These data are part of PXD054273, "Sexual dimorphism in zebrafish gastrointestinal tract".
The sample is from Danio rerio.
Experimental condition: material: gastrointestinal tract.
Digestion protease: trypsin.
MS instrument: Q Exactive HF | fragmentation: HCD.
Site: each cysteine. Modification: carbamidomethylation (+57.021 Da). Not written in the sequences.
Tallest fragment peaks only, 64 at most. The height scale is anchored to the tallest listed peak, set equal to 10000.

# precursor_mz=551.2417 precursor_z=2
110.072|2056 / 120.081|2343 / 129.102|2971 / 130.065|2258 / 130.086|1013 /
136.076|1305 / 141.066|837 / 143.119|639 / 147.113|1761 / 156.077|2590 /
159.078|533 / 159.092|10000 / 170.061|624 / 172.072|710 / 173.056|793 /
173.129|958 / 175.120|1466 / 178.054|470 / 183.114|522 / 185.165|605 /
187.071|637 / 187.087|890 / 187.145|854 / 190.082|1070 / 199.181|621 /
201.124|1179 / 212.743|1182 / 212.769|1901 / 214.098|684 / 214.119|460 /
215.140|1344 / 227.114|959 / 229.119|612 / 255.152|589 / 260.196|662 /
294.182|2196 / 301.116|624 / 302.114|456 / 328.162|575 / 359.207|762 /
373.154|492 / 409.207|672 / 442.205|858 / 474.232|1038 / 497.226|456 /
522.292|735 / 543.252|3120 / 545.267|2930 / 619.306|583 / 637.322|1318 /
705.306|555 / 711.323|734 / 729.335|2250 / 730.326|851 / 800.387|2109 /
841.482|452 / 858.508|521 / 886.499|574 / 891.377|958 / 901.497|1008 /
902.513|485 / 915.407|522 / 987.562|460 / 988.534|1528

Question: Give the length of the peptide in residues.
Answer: The peptide is 9 residues long.

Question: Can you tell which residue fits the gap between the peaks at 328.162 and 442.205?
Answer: The spacing comes out at 114.043. That corresponds to asparagine (N), residue mass 114.043.

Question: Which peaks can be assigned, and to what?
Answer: 110.072 -> immonium H, 156.077 -> y1, 159.078 -> a2, 159.092 -> immonium W, 187.071 -> b2, 227.114 -> y2, 328.162 -> y3, 373.154 -> b3, 442.205 -> y4, 543.252 -> y5, 711.323 -> y6-H2O, 729.335 -> y6, 915.407 -> y7

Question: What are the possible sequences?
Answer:
1. ADWWTNTAH, 0.99